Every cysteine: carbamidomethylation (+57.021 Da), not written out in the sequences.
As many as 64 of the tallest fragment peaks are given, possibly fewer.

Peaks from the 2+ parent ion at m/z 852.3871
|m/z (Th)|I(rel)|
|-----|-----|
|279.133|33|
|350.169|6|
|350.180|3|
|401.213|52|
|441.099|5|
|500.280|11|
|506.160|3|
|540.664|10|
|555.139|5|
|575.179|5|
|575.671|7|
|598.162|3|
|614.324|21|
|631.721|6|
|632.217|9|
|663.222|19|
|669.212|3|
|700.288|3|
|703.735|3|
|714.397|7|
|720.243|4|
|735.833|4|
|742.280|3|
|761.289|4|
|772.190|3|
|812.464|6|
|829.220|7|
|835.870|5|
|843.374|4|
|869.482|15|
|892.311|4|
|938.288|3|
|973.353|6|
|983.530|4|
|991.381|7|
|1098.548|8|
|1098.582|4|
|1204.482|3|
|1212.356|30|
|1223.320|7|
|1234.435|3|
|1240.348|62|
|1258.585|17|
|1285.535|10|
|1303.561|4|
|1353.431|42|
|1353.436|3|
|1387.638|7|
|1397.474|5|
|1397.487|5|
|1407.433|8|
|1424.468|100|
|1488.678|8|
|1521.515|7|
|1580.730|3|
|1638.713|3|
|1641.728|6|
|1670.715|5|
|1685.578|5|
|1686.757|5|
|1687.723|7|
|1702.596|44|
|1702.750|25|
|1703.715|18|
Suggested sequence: SQTECDNGVVNVPER, 99%
Precursor mass error: +0.9 ppm
Bond coverage: 11 of 14
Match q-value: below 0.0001
Peak identities: 401.213 y3, 500.280 y4, 506.160 TECD internal, 614.324 y5, 735.833 y13-H2O(2+), 812.464 y7, 843.374 p-H2O(2+), 869.482 y8, 892.311 b8, 973.353 b9-H2O, 983.530 y9, 991.381 b9, 1098.548 y10, 1204.482 b11, 1258.585 y11, 1285.535 b12-H2O, 1303.561 b12, 1387.638 y12, 1488.678 y13

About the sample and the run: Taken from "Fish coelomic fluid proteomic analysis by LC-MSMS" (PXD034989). Protease: trypsin. The instrument in this experiment was timsTOF Pro.